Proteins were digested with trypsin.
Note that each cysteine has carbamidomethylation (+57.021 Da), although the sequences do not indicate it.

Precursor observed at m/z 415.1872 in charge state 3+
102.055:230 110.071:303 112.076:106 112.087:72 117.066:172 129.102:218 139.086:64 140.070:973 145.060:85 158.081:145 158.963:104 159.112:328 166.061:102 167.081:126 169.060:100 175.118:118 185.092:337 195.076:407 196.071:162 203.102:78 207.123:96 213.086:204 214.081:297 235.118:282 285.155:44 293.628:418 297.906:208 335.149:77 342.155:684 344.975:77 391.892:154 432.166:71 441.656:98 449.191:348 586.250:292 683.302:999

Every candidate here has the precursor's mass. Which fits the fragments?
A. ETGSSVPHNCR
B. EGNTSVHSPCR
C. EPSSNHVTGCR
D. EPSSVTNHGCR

Which one? A, ETGSSVPHNCR. Matching the b and y ions to the spectrum gives 7 for A, 2 for B, 2 for C and 2 for D.

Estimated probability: 0.99
Ions assigned: 102.055 is a1, 110.071 is immonium H, 112.087 is immonium R-17, 117.066 is internal GS-28, 145.060 is internal GS, 175.118 is y1, 203.102 is a2, 207.123 is internal PH-28, 213.086 is b2-18, 235.118 is internal PH, 293.628 is y4^2, 335.149 is y2, 342.155 is y5^2, 432.166 is y3-17, 449.191 is y3, 586.250 is y4, 683.302 is y5